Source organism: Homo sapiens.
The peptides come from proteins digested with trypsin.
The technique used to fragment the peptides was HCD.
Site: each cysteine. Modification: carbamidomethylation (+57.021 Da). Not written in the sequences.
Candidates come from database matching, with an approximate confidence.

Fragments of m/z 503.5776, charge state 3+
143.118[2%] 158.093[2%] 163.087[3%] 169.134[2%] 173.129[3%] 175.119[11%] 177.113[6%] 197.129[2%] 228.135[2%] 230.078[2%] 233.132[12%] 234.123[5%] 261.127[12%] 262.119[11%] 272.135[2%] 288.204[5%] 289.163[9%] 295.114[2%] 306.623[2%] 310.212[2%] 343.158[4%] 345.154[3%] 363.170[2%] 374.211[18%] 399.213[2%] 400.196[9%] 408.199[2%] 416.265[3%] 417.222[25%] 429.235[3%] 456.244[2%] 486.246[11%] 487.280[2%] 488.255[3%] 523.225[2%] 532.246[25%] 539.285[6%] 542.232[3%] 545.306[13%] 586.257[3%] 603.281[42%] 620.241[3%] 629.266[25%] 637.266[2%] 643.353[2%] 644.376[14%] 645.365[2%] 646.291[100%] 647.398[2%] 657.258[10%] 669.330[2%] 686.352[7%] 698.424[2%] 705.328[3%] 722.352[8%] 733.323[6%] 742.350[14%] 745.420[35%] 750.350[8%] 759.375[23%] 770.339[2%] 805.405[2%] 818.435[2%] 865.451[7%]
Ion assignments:
y5	646.291
b5	603.281
y3	417.222
y5-NH3	629.266
y4	532.246
y6	759.375
b3	374.211
y6-NH3	742.350
a2	233.132
b2	261.127
y1	175.119
y2	289.163
y3-NH3	400.196
a6	722.352
b6	750.350
b6-CH4SO	686.352
b5-CH4SO	539.285
b6-NH3	733.323
b4	488.255
b5-NH3	586.257
y3-H2O	399.213
b2-CH4SO	197.129
y2-NH3	272.135
int(LN)	228.135
y1-NH3	158.093
int(ND)	230.078
b3-CH4SO	310.212
int(LLND)	456.244
Best match: M(ox)LLNDFLNDQNR [near certain]
Formula: C63H101N19O22S; Theoretical neutral mass: 1507.7089 Da; Explained intensity: 68%; Cleavages seen: 10 of 11; Protein: Hydroxymethylglutaryl-CoA synthase, cytoplasmic (HMGCS1, Q01581); Location: 278-289; Order taken from the database: M1-L2